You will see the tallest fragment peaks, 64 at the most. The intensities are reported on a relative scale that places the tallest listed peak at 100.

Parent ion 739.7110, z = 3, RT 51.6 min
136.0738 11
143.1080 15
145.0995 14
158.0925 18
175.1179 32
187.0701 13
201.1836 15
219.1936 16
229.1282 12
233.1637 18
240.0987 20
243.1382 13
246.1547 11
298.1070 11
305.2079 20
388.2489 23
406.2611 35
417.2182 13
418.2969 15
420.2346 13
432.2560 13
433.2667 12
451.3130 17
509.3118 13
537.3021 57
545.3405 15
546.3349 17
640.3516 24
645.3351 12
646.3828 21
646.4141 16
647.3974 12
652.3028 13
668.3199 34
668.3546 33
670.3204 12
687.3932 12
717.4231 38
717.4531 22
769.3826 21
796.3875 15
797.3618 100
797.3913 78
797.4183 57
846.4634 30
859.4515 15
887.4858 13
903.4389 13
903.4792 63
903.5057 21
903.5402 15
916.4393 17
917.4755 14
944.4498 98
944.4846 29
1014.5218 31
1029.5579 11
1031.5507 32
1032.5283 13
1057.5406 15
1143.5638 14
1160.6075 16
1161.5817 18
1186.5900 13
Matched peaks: 944.4498 b5, 797.3913 b4, 903.4792 y9, 537.3021 b2, 717.4231 y7, 406.2611 b1, 668.3546 b3, 175.1179 y1, 1031.5507 y10, 1014.5218 y10-NH3, 846.4634 y8, 640.3516 a3, 646.3828 y6, 158.0925 y1-NH3, 1160.6075 y11, 545.3405 y5, 1057.5406 b6, 1143.5638 y11-NH3, 187.0701 int. GE, 1186.5900 b7, 432.2560 y4, 509.3118 a2, 229.1282 y2-NH3, 246.1547 y2
Suggested sequence: (+304.21)-TMMEFLEQGEATLSVAR (very strong)
Modified residues: an iTRAQ 8-plex tag on the N-terminus
Calculated mass: 2216.1124 Da
Share of listed intensity explained: 49%
Bond coverage: 15 of 16
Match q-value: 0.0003
From protein: Fumarylacetoacetase-like C-terminal domain-containing protein (FAHD2A, A0ABI7Y0I2)
Protein's organism: Felis catus
Measured neutral mass: 2216.111 Da
Order not shown by the fragments: S14-V15

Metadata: Taxonomy: Felis catus. Experimental condition: time: 7 days post-infection. Digestion of the proteins employed trypsin. These spectra were measured on TripleTOF 5600.